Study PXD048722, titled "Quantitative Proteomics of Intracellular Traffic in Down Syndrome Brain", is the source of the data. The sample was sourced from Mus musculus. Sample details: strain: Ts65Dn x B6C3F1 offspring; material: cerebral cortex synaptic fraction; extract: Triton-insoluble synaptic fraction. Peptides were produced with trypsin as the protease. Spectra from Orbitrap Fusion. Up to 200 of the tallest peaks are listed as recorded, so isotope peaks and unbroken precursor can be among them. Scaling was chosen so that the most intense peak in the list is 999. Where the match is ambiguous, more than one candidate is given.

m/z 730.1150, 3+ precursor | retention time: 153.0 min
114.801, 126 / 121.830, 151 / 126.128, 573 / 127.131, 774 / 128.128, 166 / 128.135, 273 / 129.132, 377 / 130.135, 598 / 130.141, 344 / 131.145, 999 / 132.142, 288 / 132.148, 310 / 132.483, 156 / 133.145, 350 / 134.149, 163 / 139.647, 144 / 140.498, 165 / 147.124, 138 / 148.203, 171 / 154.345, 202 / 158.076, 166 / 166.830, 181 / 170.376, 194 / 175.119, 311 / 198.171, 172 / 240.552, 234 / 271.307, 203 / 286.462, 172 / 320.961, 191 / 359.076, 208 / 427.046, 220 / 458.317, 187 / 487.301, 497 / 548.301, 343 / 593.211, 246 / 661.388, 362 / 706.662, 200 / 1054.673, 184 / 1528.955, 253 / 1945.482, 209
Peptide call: [TMTpro]-QDLPILVAK[TMTpro]DNVVR
P(correct): 90%
Chemical formula: C86[13C]14H172N22[15N]4O27; Calculated mass: 2187.3236 Da; Precursor mass error: -0.2 ppm; Share of listed intensity explained: 60%; Backbone bonds with an ion: 4 of 13; Taxon: Mus musculus
Peak identities: {"175.119": "y1", "487.301": "y4", "548.301": "b2", "661.388": "b3", "126.128": "reporter ion", "127.131": "reporter ion", "128.128": "reporter ion", "128.135": "reporter ion", "129.132": "reporter ion", "130.135": "reporter ion", "130.141": "reporter ion", "131.145": "reporter ion", "132.142": "reporter ion", "132.148": "reporter ion", "133.145": "reporter ion", "134.149": "reporter ion"}